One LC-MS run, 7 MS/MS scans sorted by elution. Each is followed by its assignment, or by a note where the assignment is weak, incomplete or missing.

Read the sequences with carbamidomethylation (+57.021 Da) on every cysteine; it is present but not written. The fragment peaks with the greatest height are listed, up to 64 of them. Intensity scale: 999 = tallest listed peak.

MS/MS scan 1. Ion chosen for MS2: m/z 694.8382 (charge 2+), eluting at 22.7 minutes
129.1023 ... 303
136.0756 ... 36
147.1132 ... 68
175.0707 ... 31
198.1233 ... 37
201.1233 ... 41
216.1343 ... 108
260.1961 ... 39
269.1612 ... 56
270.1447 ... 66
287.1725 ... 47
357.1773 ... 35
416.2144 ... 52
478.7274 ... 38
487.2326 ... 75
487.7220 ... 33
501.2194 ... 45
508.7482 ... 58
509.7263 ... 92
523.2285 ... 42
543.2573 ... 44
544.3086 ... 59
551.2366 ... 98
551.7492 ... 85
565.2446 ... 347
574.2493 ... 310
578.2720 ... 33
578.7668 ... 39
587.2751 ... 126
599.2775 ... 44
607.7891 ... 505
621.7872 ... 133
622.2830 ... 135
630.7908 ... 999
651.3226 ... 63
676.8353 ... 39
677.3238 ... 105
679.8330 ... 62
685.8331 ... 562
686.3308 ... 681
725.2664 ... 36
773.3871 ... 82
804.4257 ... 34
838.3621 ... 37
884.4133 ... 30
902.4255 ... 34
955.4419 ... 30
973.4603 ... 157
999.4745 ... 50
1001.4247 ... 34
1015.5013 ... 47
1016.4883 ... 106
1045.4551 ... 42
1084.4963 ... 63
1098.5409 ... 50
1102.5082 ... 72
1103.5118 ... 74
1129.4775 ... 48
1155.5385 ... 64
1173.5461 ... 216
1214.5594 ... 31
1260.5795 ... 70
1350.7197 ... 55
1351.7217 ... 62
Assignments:
129.1023: y1-H2O
136.0756: imm(Y)
147.1132: y1
198.1233: b2-H2O
216.1343: b2
260.1961: y2
269.1612: b3-H2O
270.1447: b3-NH3
287.1725: b3
416.2144: b4
478.7274: y8-NH3^2
487.2326: y8^2
501.2194: b9^2
565.2446: b10^2
578.2720: y10-H2O^2
578.7668: y10-NH3^2
587.2751: y10^2
621.7872: b11^2
622.2830: b11^2 iso1
651.3226: y11^2
685.8331: p-H2O^2
686.3308: p-NH3^2
838.3621: b8
884.4133: y7-H2O
902.4255: y7
973.4603: y8
1001.4247: b9
1084.4963: y9-H2O
1102.5082: y9
1103.5118: y9 iso1
1129.4775: b10
1155.5385: y10-H2O
1173.5461: y10
Match: SKAEAEALYQIK, carrying a calcium ion in place of two protons (+37.947 Da) at an undetermined site
Conf.: 0.90

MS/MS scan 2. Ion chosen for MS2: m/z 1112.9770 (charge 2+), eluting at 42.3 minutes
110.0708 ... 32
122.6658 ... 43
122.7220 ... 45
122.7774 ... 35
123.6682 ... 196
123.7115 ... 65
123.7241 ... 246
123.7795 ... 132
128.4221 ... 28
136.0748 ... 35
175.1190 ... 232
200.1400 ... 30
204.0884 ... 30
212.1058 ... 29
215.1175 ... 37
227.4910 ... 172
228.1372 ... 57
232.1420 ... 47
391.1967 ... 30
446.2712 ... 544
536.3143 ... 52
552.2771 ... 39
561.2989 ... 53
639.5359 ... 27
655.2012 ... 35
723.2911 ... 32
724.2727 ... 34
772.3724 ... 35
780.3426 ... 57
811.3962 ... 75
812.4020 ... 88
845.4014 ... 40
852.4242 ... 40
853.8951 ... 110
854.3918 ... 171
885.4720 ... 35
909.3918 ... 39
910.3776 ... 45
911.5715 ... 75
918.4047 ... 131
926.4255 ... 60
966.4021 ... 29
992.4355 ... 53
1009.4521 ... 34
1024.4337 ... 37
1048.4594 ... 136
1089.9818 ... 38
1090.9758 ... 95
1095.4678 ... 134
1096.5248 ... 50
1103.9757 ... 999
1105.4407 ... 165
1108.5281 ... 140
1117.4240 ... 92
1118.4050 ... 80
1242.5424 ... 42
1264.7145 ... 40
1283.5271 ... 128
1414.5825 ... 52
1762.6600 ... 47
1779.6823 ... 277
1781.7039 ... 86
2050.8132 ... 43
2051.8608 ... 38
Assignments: none
Match: no peptide assigned

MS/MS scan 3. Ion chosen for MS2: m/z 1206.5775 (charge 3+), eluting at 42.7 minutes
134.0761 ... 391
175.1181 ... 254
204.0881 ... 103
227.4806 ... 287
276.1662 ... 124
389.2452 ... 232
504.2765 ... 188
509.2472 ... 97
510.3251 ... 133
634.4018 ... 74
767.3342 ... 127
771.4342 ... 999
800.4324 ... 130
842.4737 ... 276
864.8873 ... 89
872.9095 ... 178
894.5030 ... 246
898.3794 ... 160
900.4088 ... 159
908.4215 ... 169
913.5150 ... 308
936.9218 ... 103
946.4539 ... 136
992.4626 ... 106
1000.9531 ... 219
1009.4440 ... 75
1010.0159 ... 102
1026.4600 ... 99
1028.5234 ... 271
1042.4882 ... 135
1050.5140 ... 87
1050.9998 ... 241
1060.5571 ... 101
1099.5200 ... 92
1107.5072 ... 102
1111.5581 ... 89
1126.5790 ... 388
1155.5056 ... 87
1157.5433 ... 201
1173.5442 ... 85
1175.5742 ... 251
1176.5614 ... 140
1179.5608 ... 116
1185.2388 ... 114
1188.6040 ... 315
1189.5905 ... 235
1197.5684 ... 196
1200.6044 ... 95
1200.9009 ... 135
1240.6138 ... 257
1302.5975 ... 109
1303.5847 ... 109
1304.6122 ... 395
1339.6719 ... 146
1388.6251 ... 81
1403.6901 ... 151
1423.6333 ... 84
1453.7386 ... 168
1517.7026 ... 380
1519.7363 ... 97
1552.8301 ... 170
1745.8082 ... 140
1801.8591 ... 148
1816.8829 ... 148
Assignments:
175.1181: y1
276.1662: y2
389.2452: y3
504.2765: y4
509.2472: b4
767.3342: b6
771.4342: y7
842.4737: y8
872.9095: b14^2
898.3794: b7
908.4215: b15^2
913.5150: y9
936.9218: b16^2
992.4626: b17-NH3^2
1000.9531: b17^2
1009.4440: b8-NH3
1026.4600: b8
1028.5234: y10
1050.5140: b18^2
1107.5072: b19^2
1155.5056: b9
1157.5433: y11-H2O
1175.5742: y11
1240.6138: y12-CH4SO
1302.5975: b10
1304.6122: y12
1403.6901: y13
1423.6333: b25^2
1517.7026: y14
1801.8591: y17
Match: KNHEEEMKEFSNQLAGQVNVEM(ox)DAAPAVDLTR with an M+1 precursor
Conf.: 0.99
Calculated mass: 3615.6934 Da

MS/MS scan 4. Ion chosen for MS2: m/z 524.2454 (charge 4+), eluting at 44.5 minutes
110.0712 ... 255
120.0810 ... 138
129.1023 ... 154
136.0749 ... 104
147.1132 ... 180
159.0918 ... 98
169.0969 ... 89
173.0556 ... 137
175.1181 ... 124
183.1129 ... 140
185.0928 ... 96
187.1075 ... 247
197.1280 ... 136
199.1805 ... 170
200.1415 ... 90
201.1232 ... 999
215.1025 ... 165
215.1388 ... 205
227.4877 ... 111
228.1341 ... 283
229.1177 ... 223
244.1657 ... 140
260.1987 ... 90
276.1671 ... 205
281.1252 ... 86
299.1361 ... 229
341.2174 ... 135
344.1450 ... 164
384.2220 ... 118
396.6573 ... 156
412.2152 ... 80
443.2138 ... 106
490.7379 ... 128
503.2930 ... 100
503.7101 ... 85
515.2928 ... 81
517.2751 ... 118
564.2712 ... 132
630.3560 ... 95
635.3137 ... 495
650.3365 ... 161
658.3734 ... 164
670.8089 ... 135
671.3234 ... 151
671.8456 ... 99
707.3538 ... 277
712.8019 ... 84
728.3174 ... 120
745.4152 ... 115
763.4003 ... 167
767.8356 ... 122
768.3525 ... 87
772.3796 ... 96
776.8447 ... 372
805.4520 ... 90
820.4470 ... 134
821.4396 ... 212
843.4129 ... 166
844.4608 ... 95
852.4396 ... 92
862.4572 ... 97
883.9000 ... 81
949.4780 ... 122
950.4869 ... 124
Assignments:
110.0712: imm(H)
129.1023: y1-H2O
147.1132: y1
159.0918: imm(W)
187.1075: a2
215.1025: b2
260.1987: y2
344.1450: internal DID
443.2138: b4
670.8089: y11^2
728.3174: y12^2
767.8356: y13-H2O^2
776.8447: y13^2
852.4396: y7
883.9000: y15^2
Match: VDIDVPDVDVHGPDWHLK with a calcium ion in place of two protons (+37.947 Da) (unlocalised)
Conf.: 0.90

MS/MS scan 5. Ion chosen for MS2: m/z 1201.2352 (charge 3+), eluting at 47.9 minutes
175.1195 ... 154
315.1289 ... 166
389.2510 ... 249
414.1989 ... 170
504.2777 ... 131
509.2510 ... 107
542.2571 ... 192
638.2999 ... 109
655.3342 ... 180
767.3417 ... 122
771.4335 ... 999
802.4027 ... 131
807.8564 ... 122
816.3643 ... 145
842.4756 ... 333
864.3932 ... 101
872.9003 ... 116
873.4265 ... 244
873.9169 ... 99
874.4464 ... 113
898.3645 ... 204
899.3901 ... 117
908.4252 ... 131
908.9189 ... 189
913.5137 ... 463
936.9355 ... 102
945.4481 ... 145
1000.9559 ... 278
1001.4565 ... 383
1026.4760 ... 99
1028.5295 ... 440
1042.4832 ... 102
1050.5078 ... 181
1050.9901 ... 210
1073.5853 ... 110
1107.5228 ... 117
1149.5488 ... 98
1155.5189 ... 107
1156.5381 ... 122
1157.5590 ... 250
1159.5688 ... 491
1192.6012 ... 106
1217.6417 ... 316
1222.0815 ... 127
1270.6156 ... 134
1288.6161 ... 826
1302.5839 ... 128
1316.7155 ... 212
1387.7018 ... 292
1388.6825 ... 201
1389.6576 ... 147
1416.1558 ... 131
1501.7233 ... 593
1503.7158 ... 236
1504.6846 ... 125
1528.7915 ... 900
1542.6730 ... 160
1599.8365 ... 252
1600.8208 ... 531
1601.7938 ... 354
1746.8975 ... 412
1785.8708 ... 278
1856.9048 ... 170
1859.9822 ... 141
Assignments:
175.1195: y1
389.2510: y3
504.2777: y4
509.2510: b4
638.2999: b5
767.3417: b6
771.4335: y7
807.8564: b13-NH3^2
816.3643: b13^2
842.4756: y8
864.3932: b14-NH3^2
872.9003: b14^2
898.3645: b7
908.4252: b15^2
908.9189: b15^2 iso1
913.5137: y9
936.9355: b16^2
1000.9559: b17^2
1001.4565: b17^2 iso1
1026.4760: b8
1028.5295: y10
1050.5078: b18^2
1107.5228: b19^2
1155.5189: b9
1159.5688: y11
1270.6156: y12-H2O
1288.6161: y12
1302.5839: b10
1387.7018: y13
1501.7233: y14
1600.8208: y15
1785.8708: y17
1856.9048: y18
Match: KNHEEEMKEFSNQLAGQVNVEMDAAPAVDLTR with an M+1 precursor
Conf.: 0.45
Also possible: KNHEEEMKEFSNQLAGQ(deam)VNVEMDAAPAVDLTR (prob. 0.40)

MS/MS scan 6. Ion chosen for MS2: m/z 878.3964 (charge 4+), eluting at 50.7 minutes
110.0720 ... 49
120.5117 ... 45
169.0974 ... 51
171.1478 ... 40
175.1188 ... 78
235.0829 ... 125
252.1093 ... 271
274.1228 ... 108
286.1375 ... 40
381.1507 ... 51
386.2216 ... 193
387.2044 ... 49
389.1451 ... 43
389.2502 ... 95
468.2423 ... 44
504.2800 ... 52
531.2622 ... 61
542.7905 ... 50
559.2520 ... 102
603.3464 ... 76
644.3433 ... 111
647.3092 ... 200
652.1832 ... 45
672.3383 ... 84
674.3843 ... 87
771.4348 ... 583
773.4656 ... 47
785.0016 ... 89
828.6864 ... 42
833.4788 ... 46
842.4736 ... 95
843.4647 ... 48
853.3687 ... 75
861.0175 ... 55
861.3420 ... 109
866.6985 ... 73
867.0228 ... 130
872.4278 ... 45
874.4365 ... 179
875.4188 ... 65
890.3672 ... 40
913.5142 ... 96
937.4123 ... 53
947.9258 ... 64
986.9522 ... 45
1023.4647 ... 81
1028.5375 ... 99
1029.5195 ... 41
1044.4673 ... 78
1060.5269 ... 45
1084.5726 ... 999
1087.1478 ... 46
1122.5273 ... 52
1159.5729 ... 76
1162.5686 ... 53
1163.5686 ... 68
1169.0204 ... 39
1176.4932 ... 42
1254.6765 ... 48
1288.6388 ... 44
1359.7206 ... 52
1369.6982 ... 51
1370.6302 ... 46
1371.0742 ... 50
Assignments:
110.0720: imm(H)
175.1188: y1
235.0829: b2-NH3
252.1093: b2
286.1375: internal AVD
381.1507: b3
386.2216: y7^2
389.2502: y3
504.2800: y4
603.3464: y5
674.3843: y6
771.4348: y7
842.4736: y8
866.6985: b22^3
890.3672: b23^3
913.5142: y9
1028.5375: y10
1087.1478: y29^3
1159.5729: y11
1176.4932: b20^2
Match: NHEEEMKEFSNQLAGQVNVEMDAAPAVDLTR plus a potassium ion in place of a proton (+37.956 Da), site not determined
Conf.: 0.40

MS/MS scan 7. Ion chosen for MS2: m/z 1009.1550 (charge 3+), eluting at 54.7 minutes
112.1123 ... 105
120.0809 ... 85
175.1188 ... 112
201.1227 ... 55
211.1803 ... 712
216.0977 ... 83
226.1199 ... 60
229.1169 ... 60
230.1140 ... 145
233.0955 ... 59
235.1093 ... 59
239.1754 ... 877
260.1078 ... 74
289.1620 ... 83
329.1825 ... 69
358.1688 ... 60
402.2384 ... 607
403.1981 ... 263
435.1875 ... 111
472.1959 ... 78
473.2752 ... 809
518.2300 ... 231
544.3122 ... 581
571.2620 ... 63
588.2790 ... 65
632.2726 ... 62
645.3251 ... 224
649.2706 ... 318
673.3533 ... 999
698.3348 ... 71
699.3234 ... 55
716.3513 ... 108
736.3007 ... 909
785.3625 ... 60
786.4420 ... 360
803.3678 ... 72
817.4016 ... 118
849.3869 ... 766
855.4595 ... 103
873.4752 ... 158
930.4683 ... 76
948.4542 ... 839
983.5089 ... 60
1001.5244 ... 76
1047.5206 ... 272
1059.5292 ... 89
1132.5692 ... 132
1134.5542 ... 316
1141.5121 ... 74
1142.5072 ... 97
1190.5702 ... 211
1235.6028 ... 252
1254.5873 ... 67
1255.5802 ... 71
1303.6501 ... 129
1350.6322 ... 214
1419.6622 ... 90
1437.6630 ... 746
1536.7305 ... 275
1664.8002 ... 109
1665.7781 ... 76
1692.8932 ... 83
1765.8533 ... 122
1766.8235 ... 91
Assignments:
175.1188: y1
201.1227: internal LS
211.1803: a2
216.0977: internal SQ
230.1140: internal QT
235.1093: internal YA
239.1754: b2
260.1078: internal QM
289.1620: y2
329.1825: internal LSQ
358.1688: internal QTQ
402.2384: b3
435.1875: internal YAAE
473.2752: b4
518.2300: y4
544.3122: b5
649.2706: y5
673.3533: b6
736.3007: y6
786.4420: b7
849.3869: y7
855.4595: b8-H2O
873.4752: b8
948.4542: y8
983.5089: b9-H2O
1001.5244: b9
1047.5206: y9
1132.5692: b10
1134.5542: y10
1235.6028: y11
1350.6322: y12
1419.6622: y13-H2O
1437.6630: y13
1536.7305: y14
1664.8002: y15
Match: (+26)-VLYAAELSQMQTQVSDTSVVLSMDNNR
Conf.: 0.90
Calculated mass: 3024.4532 Da

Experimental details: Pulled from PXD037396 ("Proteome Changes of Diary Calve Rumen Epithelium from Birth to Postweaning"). The biological source of the sample is Bos taurus. Sample details: strain: Holstein; material: rumen epithelium. The peptides result from digestion with trypsin. The instrument was Q Exactive HF, and the fragmentation method was HCD.